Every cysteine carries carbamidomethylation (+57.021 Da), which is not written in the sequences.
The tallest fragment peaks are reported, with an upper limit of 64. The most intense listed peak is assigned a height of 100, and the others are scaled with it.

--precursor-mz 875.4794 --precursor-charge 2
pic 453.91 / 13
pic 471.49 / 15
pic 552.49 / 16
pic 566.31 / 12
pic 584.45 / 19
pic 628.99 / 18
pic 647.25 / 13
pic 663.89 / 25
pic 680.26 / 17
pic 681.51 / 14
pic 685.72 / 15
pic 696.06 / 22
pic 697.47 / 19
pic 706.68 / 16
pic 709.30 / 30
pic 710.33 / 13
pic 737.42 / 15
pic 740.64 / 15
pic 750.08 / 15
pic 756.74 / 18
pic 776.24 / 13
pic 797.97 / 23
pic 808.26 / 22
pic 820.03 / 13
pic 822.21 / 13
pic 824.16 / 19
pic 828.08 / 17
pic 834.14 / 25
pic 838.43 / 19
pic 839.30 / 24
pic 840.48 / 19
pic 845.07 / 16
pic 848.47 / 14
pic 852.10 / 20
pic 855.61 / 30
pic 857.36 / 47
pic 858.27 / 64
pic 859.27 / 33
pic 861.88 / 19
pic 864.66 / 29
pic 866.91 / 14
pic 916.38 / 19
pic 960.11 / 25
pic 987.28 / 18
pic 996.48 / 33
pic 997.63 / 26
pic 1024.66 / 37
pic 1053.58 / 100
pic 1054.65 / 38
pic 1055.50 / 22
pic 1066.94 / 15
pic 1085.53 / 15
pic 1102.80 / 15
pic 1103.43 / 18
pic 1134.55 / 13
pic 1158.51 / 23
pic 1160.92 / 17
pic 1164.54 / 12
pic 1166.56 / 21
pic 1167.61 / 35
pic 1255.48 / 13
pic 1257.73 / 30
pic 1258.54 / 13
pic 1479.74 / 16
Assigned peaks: 996.48 = y9 | 1053.58 = y10 +G | 1166.56 = y11 +I | 697.47 = b6 | 566.31 = b5-H2O | 680.26 = b6-NH3 | 737.42 = b7-NH3 | 997.63 = y9 M+1 | 1054.65 = y10 M+1
ID: NINEIIGPTLIGQDPR - 90%
Modifications: none
Chemical formula: C76H128N22O25
Calculated mass: 1748.9421 Da
Error: +1.2 ppm
Explained intensity: 20%
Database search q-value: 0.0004
Protein's organism: Ceratopteris richardii
Measured neutral mass: 1748.944 Da

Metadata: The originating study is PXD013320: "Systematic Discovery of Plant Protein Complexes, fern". The specimen is from Ceratopteris richardii. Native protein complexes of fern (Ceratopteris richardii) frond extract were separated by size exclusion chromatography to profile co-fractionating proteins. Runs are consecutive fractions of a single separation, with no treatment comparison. Conditions of this sample: run type: fraction series; material: frond extract; extract: native extract, size exclusion chromatography. enzyme=trypsin. Spectrometer: Orbitrap Fusion. Expect fragment mass errors of up to 0.5 m/z.